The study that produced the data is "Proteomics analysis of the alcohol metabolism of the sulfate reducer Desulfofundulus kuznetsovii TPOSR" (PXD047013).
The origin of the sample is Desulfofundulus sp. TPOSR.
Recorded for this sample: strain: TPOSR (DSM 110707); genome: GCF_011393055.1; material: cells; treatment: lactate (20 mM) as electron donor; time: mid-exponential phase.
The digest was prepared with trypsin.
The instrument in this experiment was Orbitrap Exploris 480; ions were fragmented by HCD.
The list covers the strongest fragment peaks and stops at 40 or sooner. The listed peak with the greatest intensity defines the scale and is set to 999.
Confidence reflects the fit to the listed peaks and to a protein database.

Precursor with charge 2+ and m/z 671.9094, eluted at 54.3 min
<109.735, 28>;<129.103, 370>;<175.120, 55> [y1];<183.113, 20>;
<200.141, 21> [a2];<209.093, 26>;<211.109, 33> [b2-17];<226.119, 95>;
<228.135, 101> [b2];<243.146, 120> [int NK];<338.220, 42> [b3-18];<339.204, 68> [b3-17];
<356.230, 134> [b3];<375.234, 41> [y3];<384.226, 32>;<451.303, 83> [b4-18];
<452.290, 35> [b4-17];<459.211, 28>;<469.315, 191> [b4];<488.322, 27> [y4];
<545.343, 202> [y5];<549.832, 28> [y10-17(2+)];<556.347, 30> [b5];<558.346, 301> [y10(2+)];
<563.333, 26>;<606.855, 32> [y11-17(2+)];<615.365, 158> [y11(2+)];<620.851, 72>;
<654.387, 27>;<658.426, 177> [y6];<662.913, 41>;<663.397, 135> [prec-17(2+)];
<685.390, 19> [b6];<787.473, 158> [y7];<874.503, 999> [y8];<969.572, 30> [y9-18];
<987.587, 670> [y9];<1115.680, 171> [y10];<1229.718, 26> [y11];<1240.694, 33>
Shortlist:
* INKLSELGLSLR (prob. 99%)
Modifications: none
Theoretical neutral mass: 1341.7980 Da
Matched intensity: 84%
Backbone bonds with an ion: 10 of 11
Precursor neutral mass: 1341.804 Da
Peptide ends: one end was not made by the enzyme
Order not fixed by the main ion series: S10-L11